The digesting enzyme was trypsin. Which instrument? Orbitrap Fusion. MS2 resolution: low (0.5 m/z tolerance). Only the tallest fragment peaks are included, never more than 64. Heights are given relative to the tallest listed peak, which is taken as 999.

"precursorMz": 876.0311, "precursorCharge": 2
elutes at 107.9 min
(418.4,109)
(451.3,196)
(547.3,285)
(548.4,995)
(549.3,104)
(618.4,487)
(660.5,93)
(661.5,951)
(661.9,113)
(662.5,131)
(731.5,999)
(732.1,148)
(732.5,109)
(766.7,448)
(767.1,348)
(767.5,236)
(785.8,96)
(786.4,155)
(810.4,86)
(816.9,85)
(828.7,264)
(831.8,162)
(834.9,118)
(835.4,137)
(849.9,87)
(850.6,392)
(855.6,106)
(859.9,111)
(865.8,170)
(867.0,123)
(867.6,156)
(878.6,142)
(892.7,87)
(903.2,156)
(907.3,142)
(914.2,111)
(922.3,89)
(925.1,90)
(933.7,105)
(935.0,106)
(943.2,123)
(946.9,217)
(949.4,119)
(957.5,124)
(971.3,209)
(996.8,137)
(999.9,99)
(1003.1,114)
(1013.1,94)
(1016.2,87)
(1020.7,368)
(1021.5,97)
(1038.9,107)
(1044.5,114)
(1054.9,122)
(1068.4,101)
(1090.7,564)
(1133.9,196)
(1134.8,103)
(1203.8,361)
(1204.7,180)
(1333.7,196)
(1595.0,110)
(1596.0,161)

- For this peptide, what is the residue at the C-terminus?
  Lysine (K).

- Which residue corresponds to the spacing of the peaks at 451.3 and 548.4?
  Gap: 97.1 | Match: proline (P) | Residue mass: 97.1

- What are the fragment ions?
  418.4	b1
451.3	y1
547.3	b2
548.4	y2
549.3	y2 isotope
618.4	b3
661.5	y3
731.5	b4
855.6	y5-H2O
878.6	b5
957.5	b6-H2O
1020.7	y6
1021.5	y6 isotope
1090.7	b7
1203.8	b8
1204.7	y8
1333.7	y9

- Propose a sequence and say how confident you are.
  (+304.21)-LEALFPDLPK(+304.21) 99%